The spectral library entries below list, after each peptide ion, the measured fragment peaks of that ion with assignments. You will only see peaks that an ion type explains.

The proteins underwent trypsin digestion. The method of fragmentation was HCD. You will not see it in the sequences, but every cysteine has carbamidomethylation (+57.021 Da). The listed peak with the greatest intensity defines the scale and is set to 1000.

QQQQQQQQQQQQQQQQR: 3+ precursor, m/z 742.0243
175.12 [512] "y1+"
239.11 [401] "b2-H2O+"
240.10 [934] "b2-NH3+"
257.12 [1000] "b2+"
303.18 [469] "y2+"
367.17 [287] "b3-H2O+"
368.16 [742] "b3-NH3+"
385.18 [745] "b3+"
431.24 [584] "y3+"
495.23 [366] "b4-H2O+"
496.21 [539] "b4-NH3+"
513.24 [548] "b4+"
536.27 [187] "y8++"
559.29 [551] "y4+"
623.29 [182] "b5-H2O+"
624.27 [413] "b5-NH3+"
641.30 [456] "b5+"
687.35 [573] "y5+"
736.35 [503] "parent-NH3+++"
751.35 [192] "b6-H2O+"
769.36 [445] "b6+"
798.38 [230] "y6-NH3+"
815.41 [587] "y6+"
897.42 [350] "b7+"
943.47 [552] "y7+"
1025.48 [262] "b8+"
1054.50 [189] "y8-NH3+"
1071.53 [443] "y8+"
Match confidence: very strong